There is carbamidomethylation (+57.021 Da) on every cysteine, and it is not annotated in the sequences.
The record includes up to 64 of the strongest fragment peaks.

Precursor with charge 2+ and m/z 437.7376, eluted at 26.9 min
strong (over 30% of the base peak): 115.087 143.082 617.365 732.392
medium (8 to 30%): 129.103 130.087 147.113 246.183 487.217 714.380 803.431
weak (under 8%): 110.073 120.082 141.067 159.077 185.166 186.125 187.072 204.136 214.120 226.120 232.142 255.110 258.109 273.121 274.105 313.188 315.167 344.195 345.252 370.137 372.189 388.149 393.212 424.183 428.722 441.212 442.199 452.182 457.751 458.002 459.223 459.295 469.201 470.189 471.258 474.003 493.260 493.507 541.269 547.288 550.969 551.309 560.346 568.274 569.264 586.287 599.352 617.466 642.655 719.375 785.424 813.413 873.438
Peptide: AADGTNVVK (prob. 99%)
Bonds covered: 8 of 8; Measured neutral mass: 873.461 Da; Stretches of unproven order: none
Interpreted peaks:
mz,ion
115.087,a2
129.103,y1-H2O
130.087,y1-NH3
141.067,int GT-H2O
143.082,b2
147.113,y1
159.077,int GT
186.125,int NV-CO
187.072,int AD
214.120,int NV
246.183,y2
255.110,int GTN-H2O
258.109,b3
273.121,int GTN
274.105,int DGT
313.188,int NVV
315.167,int TNV
345.252,y3
372.189,int GTNV
388.149,int DGTN
393.212,y8-H2O^2
459.295,y4
560.346,y5
599.352,y6-H2O
617.365,y6
714.380,y7-H2O
732.392,y7
785.424,y8-H2O
803.431,y8

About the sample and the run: The sample was sourced from Homo sapiens. Which fragmentation method? HCD.